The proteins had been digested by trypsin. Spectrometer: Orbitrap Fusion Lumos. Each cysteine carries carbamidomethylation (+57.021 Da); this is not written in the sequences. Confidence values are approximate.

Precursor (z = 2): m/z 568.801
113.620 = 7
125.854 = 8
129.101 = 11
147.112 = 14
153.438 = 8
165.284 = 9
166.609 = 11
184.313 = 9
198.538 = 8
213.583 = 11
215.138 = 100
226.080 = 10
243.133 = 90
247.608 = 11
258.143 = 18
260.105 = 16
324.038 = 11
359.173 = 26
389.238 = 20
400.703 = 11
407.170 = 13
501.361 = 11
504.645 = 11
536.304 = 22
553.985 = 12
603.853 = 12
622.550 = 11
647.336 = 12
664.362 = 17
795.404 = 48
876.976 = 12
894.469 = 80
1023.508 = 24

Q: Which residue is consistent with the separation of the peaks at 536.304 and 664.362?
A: Peak-to-peak difference 128.058; matches glutamine (Q), residue mass 128.059.

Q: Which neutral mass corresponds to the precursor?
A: It comes to 1135.587 Da, via (m/z − 1.00728) × 2.

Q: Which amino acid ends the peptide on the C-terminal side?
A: Lysine (K)

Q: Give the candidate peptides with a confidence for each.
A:
  LEVMQFLEK | confident, 99%

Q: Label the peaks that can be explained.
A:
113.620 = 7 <?>
125.854 = 8 <?>
129.101 = 11 <y1-H2O>
147.112 = 14 <y1>
153.438 = 8 <?>
165.284 = 9 <?>
166.609 = 11 <?>
184.313 = 9 <?>
198.538 = 8 <?>
213.583 = 11 <?>
215.138 = 100 <a2>
226.080 = 10 <?>
243.133 = 90 <b2>
247.608 = 11 <?>
258.143 = 18 <y2-H2O>
260.105 = 16 <int(MQ)>
324.038 = 11 <?>
359.173 = 26 <int(VMQ)>
389.238 = 20 <y3>
400.703 = 11 <?>
407.170 = 13 <int(MQF)>
501.361 = 11 <?>
504.645 = 11 <?>
536.304 = 22 <y4>
553.985 = 12 <?>
603.853 = 12 <?>
622.550 = 11 <?>
647.336 = 12 <y5-NH3>
664.362 = 17 <y5>
795.404 = 48 <y6>
876.976 = 12 <?>
894.469 = 80 <y7>
1023.508 = 24 <y8>

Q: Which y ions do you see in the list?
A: y1, y3, y4, y5, y6, y7 and y8.

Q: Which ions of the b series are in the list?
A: b2.

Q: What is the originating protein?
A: Acyl-(Acyl-carrier-protein) desaturase (Fjoh_0968, A5FLC3), residues 8 to 16.

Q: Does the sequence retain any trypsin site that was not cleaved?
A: Missed cleavages: none.